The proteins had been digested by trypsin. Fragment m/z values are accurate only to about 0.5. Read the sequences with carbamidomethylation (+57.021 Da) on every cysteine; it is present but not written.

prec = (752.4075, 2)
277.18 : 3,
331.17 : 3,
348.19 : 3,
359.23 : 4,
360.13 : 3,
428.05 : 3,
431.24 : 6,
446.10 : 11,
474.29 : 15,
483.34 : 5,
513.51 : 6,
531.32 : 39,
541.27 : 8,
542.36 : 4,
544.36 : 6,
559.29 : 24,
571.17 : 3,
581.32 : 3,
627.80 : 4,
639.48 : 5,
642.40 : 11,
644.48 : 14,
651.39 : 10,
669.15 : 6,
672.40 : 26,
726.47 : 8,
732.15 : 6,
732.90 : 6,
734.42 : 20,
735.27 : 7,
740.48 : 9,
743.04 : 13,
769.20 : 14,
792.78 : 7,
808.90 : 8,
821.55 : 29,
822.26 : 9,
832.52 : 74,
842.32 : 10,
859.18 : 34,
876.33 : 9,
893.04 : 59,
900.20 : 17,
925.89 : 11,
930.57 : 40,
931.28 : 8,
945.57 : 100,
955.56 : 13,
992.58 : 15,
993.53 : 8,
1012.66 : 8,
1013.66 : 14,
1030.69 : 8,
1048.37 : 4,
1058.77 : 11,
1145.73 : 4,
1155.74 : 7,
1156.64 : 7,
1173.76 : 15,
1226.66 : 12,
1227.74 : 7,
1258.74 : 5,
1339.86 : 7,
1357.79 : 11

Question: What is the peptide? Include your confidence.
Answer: MAQDIISTIGDLVK
Confidence: 99%

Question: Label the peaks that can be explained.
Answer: b3 = 331.17, y3 = 359.23, b4-H2O = 428.05, b4 = 446.10, y4 = 474.29, y5 = 531.32, b5-H2O = 541.27, b5 = 559.29, y12-H2O++ = 642.40, y6 = 644.48, y12++ = 651.39, b6 = 672.40, y8 = 832.52, y9 = 945.57, b9-H2O = 955.56, b10 = 1030.69, y10 = 1058.77, b11 = 1145.73, y11-H2O = 1155.74, y11-NH3 = 1156.64, y11 = 1173.76, b12 = 1258.74, b13-H2O = 1339.86, b13 = 1357.79

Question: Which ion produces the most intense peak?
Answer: The signal at m/z 945.57 is annotated y9: the last 9 residues (ISTIGDLVK), charge 1+.

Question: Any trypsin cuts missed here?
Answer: Zero missed sites.

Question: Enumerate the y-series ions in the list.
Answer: y3, y4, y5, y6, y8, y9, y10, y11 and y12.